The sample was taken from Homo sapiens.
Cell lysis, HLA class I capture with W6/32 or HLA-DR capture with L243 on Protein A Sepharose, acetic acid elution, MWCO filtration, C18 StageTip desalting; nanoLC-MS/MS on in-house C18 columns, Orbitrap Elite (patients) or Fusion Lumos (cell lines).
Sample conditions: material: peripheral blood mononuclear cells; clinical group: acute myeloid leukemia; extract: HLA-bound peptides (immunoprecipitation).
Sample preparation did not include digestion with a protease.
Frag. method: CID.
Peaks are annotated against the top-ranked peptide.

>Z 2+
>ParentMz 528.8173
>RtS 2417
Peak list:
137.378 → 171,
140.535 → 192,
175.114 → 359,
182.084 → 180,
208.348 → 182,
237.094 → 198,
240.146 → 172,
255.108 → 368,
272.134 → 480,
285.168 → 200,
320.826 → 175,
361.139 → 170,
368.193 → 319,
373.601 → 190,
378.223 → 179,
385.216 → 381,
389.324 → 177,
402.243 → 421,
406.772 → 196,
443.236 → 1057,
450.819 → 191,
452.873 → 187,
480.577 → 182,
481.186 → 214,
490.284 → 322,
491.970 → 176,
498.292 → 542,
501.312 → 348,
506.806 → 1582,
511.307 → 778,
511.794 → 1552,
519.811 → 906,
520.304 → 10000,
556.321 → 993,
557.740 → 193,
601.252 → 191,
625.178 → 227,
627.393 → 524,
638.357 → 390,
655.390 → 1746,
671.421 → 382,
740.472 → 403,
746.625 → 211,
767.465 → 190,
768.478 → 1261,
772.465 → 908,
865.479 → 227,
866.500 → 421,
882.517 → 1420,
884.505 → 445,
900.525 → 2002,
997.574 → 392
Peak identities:
402.243,y3 +LNR
501.312,y4 +V
671.421,y6 +GI
772.465,y7 +T
900.525,y8 +Q
285.168,b2 +RQ
443.236,b4 +TG
556.321,b5 +I
655.390,b6 +V
768.478,b7 +L
882.517,b8 +N
272.134,y2-NH3
385.216,y3-NH3
378.223,y7-NH3 2+
638.357,b6-NH3
627.393,a6
519.811,parent-H2O 2+
520.304,parent-NH3 2+
Top candidate: RQTGIVLNR (prob. 99%)
Modified residues: none
Chemical formula: C44H81N17O13
Theoretical neutral mass: 1055.6200 Da
Bond coverage: 8 of 8
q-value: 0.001
Observed mass: 1055.620 Da
Order taken from the database: none